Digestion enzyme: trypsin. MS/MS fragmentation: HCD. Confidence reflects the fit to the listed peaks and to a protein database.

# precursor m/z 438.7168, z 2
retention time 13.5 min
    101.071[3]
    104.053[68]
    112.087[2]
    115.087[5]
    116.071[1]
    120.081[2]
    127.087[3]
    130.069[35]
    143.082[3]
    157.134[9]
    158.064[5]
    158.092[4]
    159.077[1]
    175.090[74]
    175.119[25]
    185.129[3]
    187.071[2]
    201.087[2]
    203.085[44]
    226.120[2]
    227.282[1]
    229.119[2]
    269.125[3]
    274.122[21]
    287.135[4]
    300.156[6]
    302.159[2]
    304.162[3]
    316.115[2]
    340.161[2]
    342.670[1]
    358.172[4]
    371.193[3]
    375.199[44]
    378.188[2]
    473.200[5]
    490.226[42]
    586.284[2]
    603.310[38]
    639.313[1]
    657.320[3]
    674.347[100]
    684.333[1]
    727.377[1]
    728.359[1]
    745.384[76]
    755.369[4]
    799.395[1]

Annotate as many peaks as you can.
ion	m/z
y1	175.119
y2	304.162
y3	375.199
y4	490.226
y5	603.310
y5^2	302.159
y6	674.347
y7	745.384
b2	203.085
b3	274.122
y1-NH3	158.092
y2-NH3	287.135
y3-NH3	358.172
y4-NH3	473.200
y5-NH3	586.284
y6-NH3	657.320
y7-H2O	727.377
y7-NH3	728.359
a2	175.090
internal AA-CO	115.087
internal AA	143.082
internal AL-CO	157.134
internal DA-CO	159.077
internal AL	185.129
internal DA	187.071
internal AE	201.087
internal LD	229.119
internal ALD	300.156
internal DAE	316.115
internal AALD	371.193
imm M	104.053
imm R-NH3	112.087

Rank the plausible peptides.
MAALDAER - very strong

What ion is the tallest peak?
m/z 674.347 = y6; the last 6 residues (ALDAER), charge 1+.

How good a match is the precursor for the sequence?
The error is +2.2 ppm, given a calculated m/z of 438.7158.

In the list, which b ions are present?
b2 and b3.

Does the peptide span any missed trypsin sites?
No missed cleavages.